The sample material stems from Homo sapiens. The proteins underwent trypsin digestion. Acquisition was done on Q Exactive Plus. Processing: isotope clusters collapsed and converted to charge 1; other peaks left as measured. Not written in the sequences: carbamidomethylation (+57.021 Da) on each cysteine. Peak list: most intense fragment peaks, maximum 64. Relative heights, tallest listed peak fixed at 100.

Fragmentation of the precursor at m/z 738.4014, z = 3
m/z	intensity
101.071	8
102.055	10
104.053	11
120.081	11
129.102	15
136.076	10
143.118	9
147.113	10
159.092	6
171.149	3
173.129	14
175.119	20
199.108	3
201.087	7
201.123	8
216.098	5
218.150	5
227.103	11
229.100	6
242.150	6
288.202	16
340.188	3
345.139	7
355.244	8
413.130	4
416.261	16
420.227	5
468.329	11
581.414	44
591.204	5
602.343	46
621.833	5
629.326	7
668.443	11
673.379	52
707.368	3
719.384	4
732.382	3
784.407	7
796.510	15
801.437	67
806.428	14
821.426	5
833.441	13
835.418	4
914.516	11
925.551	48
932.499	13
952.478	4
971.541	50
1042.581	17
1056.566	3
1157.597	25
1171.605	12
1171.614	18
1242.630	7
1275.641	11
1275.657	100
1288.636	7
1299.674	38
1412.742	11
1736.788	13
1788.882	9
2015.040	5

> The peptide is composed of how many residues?
Residue count: 19.

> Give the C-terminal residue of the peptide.
The residue is arginine (R).

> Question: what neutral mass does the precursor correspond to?
The calculation (m/z − 1.00728) × 3 returns 2212.182 Da.

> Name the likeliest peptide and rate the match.
RVVLLSQEMDAGLQAWQLR (very strong, 99%)

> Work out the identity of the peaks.
801.437,y6
673.379,y5
971.541,y8
925.551,b8
602.343,y4
581.414,b5
1299.674,b12
1157.597,y10
175.119,y1
1171.614,b10
1042.581,y9
416.261,y3
288.202,y2
796.510,b7
173.129,internal-LS-CO
806.428,b15²⁺
668.443,b6
120.081,b2-NH3²⁺
104.053,immonium M
914.516,y7
1412.742,b13
468.329,b4
102.055,immonium E
101.071,immonium Q
201.123,internal-LS
355.244,b3
1288.636,y11
1242.630,b11
784.407,y6-NH3
345.139,internal-SQE
159.092,immonium W
242.150,internal-LQ
621.833,b11²⁺
216.098,internal-SQ

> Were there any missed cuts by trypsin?
Missed sites: 1, after R1.

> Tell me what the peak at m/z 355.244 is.
Identity of m/z 355.244: b3 - the first 3 residues (RVV), charge 1+.